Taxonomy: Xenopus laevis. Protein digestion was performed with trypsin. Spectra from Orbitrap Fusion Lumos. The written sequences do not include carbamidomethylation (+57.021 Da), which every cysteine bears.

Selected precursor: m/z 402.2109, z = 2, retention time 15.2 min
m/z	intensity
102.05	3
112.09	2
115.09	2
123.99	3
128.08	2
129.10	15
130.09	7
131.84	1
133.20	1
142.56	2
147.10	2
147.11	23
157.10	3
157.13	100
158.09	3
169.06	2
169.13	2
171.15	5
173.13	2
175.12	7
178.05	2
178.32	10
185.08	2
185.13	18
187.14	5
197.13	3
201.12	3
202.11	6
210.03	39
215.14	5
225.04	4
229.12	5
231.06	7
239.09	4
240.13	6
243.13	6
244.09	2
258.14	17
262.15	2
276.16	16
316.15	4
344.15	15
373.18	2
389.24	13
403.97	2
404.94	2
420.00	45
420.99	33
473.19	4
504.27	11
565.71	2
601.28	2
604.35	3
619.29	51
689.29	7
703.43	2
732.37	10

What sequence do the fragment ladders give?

The precursor at m/z 402.2109, charge 2+, has a neutral mass of 802.407 Da.

With water plus a proton (19.018) as the starting point, the y ladder from the C-terminus reads:
y1 147.11: +128.09 = K
y2 276.16: +129.05 = E
y3 389.24: +113.08 = L/I
y4 504.27: +115.03 = D
y5 619.29: +115.02 = D
y6 732.37: +113.08 = L/I
Last y ion to whole peptide (MH+): 71.04 = A

ALDDLEK matches; calculated mass 802.407 Da. Caveat: nothing in these steps tells L from I.

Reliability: 99%
Marked peaks:
  102.05 Imm-E
  129.10 y1-H2O+
  130.09 y1-NH3+
  147.11 y1+
  157.13 a2+
  185.13 b2+
  201.12 int(LD-CO)
  215.14 int(LE-CO)
  229.12 int(LD)
  231.06 int(DD)
  243.13 int(LE)
  258.14 y2-H2O+
  276.16 y2+
  344.15 int(LDD)
  389.24 y3+
  473.19 int(DDLE)
  504.27 y4+
  601.28 y5-H2O+
  619.29 y5+
  732.37 y6+